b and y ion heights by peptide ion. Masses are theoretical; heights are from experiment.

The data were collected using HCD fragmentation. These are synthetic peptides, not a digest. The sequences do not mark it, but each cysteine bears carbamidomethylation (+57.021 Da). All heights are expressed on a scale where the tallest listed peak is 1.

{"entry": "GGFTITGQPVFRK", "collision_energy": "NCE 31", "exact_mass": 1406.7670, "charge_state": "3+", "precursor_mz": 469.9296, "mass": [115.050,147.113,262.119,303.214,323.705,363.166,416.245,450.282,466.769,523.311,549.351,573.835,646.404,774.462,831.484,932.531], "relInt": [0.03,0.02,0.08,0.03,0.26,0.08,0.05,0.13,0.33,0.18,0.09,0.18,1.00,0.04,0.20,0.35], "annotation": ["b2","y1","b3","y2","y5++","b4","y7++","y3","y8++","y9++","y4","y10++","y5","y6","y7","y8"]}

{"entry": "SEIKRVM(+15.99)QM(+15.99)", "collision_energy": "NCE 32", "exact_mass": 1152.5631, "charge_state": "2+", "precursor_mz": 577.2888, "mass": [166.053,217.082,294.112,441.147,469.252,494.766,614.362,696.317,713.430,824.412,860.466,937.496,988.524], "relInt": [0.59,1.00,0.11,0.14,0.56,0.10,0.24,0.24,0.19,0.33,0.32,0.19,0.23], "annotation": ["y1","b2","y2","y3","y7++","b8++","b5","y5","b6","y6","b7","y7","b8"]}

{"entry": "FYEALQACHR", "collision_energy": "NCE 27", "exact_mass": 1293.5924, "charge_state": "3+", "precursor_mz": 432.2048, "mass": [175.119,272.126,311.139,312.178,336.156,392.698,428.216,440.182,472.209,492.738,511.219,543.246,574.269,624.303,671.304,784.388,855.425,984.468], "relInt": [0.16,0.04,0.23,0.19,0.16,0.41,0.50,0.06,0.40,0.78,0.09,1.00,0.60,0.03,0.78,0.29,0.31,0.05], "annotation": ["y1","y4++","b2","y2","y5++","y6++","y7++","b3","y3","y8++","b4","y4","y9++","b5","y5","y6","y7","y8"]}

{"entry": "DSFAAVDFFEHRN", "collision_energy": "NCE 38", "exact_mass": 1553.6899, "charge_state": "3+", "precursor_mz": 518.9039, "mass": [133.061,203.066,289.162,350.135,351.670,421.172,425.204,426.221,482.717,532.251,555.263,567.770,603.289,676.823,702.332,849.400,964.427,1063.496,1134.533], "relInt": [0.05,0.29,0.24,0.09,0.21,0.03,0.25,0.73,0.36,0.27,0.55,0.20,0.18,0.03,0.72,0.59,1.00,0.21,0.10], "annotation": ["y1","b2","y2","b3","y5++","b4","y6++","y3","y7++","y8++","y4","y9++","y10++","y11++","y5","y6","y7","y8","y9"]}

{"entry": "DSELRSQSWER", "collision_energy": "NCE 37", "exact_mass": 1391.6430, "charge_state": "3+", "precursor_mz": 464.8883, "mass": [175.119,203.066,304.162,332.109,474.736,490.241,531.278,577.273,595.799,639.315,705.331,792.363], "relInt": [0.46,0.13,0.17,0.01,0.16,0.18,1.00,0.34,0.59,0.14,0.08,0.30], "annotation": ["y1","b2","y2","b3","y7++","y3","y8++","y4","y9++","y10++","y5","y6"]}